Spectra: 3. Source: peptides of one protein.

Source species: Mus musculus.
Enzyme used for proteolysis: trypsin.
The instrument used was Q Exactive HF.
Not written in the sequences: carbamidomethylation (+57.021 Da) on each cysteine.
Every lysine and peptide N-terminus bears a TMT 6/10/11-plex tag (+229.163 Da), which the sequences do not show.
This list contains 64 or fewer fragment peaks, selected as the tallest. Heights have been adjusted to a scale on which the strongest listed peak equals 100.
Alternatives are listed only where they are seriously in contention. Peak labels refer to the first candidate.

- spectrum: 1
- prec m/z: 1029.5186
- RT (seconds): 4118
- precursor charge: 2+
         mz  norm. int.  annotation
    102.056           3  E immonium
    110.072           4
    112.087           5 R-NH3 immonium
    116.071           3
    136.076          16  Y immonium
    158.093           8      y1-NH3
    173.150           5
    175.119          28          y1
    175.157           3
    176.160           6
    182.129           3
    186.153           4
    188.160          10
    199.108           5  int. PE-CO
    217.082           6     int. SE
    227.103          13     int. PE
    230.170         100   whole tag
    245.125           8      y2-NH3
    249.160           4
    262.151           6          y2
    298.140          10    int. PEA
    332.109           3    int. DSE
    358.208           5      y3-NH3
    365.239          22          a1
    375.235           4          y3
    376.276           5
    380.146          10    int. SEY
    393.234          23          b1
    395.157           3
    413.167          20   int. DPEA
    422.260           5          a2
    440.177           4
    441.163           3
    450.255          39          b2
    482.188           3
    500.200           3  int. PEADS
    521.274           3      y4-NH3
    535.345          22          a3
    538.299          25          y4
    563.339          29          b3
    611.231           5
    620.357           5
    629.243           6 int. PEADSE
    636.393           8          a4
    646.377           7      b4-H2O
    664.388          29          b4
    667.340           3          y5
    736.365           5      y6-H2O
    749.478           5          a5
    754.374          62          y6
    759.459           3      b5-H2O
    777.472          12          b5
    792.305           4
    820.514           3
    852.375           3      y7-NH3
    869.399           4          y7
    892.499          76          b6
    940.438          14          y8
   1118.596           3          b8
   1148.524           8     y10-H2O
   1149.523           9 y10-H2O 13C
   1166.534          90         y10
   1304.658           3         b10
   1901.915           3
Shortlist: {"YGLTLDPEADSEYLSR": "very strong"}

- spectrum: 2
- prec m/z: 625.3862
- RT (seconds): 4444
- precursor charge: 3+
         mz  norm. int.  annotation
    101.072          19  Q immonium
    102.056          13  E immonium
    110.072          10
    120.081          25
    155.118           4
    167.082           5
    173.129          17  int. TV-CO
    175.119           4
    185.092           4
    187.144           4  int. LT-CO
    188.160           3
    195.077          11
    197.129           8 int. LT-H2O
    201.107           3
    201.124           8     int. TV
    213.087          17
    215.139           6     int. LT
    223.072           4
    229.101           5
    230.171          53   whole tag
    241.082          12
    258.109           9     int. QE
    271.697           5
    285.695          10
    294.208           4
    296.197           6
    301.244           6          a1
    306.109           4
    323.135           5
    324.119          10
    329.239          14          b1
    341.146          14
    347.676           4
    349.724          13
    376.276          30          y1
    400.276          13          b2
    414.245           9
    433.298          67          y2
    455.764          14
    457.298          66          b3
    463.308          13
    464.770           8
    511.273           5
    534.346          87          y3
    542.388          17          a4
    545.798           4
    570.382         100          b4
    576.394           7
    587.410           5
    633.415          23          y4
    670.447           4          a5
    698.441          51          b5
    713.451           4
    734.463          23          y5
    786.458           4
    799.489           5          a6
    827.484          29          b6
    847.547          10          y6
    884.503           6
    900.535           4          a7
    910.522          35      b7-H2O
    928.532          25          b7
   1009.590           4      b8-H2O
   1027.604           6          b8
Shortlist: {"VAGIQETVLTVTGK": "very strong"}

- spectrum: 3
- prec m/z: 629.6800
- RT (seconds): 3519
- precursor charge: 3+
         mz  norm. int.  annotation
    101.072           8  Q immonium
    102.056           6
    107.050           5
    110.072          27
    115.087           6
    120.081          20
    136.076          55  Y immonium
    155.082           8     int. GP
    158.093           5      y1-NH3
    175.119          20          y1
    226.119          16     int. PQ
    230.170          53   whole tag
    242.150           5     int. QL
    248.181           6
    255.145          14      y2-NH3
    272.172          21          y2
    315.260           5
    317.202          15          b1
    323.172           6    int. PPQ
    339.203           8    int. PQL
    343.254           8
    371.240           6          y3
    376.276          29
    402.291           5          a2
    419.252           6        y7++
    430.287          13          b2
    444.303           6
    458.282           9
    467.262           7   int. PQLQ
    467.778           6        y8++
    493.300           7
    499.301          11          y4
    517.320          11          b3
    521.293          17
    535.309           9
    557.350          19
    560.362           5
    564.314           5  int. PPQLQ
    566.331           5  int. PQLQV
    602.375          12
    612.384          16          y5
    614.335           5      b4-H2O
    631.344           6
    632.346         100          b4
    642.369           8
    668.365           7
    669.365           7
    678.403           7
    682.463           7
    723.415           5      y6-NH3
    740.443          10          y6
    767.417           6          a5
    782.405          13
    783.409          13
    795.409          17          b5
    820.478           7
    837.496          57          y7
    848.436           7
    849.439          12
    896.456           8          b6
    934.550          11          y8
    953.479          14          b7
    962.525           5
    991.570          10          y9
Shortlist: {"SLSDYTGPPQLQVPR": "very strong"}

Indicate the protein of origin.
Supervillin (Svil, Q8K4L3).